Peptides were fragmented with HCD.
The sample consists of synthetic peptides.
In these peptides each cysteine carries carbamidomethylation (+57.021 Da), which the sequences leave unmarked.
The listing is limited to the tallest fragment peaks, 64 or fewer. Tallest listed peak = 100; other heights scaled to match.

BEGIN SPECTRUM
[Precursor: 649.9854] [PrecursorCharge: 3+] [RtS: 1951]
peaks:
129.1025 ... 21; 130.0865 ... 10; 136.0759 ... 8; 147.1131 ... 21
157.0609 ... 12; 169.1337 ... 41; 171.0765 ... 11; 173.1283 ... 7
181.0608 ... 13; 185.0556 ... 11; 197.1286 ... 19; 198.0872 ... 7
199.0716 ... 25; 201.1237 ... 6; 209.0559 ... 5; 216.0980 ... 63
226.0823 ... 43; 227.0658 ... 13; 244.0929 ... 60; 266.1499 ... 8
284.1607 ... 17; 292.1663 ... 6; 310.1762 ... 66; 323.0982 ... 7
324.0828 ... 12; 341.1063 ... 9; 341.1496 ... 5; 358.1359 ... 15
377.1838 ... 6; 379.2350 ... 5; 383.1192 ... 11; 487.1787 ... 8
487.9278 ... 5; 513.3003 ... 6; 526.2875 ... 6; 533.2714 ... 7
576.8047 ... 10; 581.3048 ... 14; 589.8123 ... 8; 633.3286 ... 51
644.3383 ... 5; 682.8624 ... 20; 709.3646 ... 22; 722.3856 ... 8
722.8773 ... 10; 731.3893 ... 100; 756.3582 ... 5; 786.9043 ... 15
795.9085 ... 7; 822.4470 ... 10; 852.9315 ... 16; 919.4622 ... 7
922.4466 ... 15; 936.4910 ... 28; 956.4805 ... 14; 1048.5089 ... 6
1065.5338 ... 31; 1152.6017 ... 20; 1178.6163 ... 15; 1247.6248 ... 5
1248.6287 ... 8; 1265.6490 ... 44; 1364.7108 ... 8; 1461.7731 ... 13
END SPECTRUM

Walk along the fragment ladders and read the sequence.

For precursor m/z 649.9854 and charge 3+: neutral mass 1946.934 Da.

Reading from the C-terminal end, the y series starts at water plus a proton (19.018):
y1 147.1131: +128.0953 = K
y2 310.1762: +163.0631 = Y
y4 581.3048: +271.1286 = maybe D + R; order not shown
y5 709.3646: +128.0598 = Q
y6 822.4470: +113.0824 = L/I
y7 936.4910: +114.0440 = N
y8 1065.5338: +129.0428 = E
y9 1178.6163: +113.0825 = L/I
y10 1265.6490: +87.0327 = S
y11 1364.7108: +99.0618 = V
y12 1461.7731: +97.0623 = P
Last y ion to whole peptide (MH+): 486.17 = a gap of unknown composition

Here is the b series, read from the N-terminus and starting from a proton (1.007):
b2 244.0929: +243.0856 = maybe D + Q, or E + N, or G + W; order not shown
b3 358.1359: +114.0430 = N
b4 487.1787: +129.0428 = E

Reading, N- to C-terminus: (243.0856 Da)NEPVSLENLQ(271.1286 Da)YK (unresolved stretches are given as masses). Read L as L or I.

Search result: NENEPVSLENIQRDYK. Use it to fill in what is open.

NE weighs 243.086, for the gap of 243.0856.
RD weighs 271.128, for the gap of 271.1286.
Its calculated mass is 1946.933 Da, and the precursor gives 1946.934.

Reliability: 99%
Labelled peaks:
y1: 147.1131
y2: 310.1762
y4: 581.3048
y5: 709.3646
y6: 822.4470
y7: 936.4910
y8: 1065.5338
y8(2+): 533.2714
y9: 1178.6163
y9(2+): 589.8123
y10: 1265.6490
y10(2+): 633.3286
y11: 1364.7108
y11(2+): 682.8624
y12: 1461.7731
y12(2+): 731.3893
y13(2+): 795.9085
y14(2+): 852.9315
b2: 244.0929
b3: 358.1359
b4: 487.1787
y1-H2O: 129.1025
y1-NH3: 130.0865
y2-H2O: 292.1663
y7-NH3: 919.4622
y8-NH3: 1048.5089
y10-NH3: 1248.6287
y12-H2O(2+): 722.3856
y12-NH3(2+): 722.8773
y13-H2O(2+): 786.9043
b2-H2O: 226.0823
b2-NH3: 227.0658
b3-NH3: 341.1063
a2: 216.0980
PV-CO internal: 169.1337
SL-CO internal: 173.1283
PV internal: 197.1286
SL internal: 201.1237
PVS-H2O internal: 266.1499
PVS internal: 284.1607
PVSLE internal: 526.2875
imm Y: 136.0759